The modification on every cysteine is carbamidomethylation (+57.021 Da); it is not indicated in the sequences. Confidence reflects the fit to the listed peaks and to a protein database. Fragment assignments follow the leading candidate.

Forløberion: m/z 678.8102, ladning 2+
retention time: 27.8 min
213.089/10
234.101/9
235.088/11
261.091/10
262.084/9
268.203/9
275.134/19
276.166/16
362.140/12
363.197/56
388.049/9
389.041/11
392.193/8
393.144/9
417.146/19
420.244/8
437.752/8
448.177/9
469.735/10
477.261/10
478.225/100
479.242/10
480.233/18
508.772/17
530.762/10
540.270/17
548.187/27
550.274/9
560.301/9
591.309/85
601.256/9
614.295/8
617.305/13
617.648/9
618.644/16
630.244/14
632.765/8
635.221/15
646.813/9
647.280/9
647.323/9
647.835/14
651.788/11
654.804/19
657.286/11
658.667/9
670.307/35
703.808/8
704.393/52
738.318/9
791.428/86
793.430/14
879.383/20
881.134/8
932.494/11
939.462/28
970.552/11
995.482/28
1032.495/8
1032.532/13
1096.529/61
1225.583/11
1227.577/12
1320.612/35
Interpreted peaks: [(276.166, "y2"), (363.197, "y3"), (478.225, "y4"), (591.309, "y5"), (704.393, "y6"), (791.428, "y7"), (469.735, "y8²⁺"), (995.482, "y9"), (1096.529, "y10"), (1225.583, "y11"), (261.091, "b2"), (362.140, "b3"), (879.383, "b8"), (1032.532, "y10-CH4SO"), (548.187, "b5-H2O"), (635.221, "b6-H2O"), (646.813, "parent-CH4SO²⁺"), (670.307, "parent-NH3²⁺"), (393.144, "internal-TGM[+15.9949]S")]
Interpretation: METGM[+15.9949]SLLN[+0.9840]STR (prob. 0.99)
Bond coverage: 10 of 11
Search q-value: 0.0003
Protein: Elongation factor G (fusA, B8H414)
Location: 335-346
Observed mass: 1355.606 Da

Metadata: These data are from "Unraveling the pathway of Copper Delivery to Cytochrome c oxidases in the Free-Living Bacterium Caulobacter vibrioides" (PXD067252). Taxon: Caulobacter vibrioides NA1000. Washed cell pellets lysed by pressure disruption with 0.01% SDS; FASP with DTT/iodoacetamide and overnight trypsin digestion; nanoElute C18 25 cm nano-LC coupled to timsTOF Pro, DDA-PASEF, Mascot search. Protease used: trypsin. MS used: timsTOF Pro.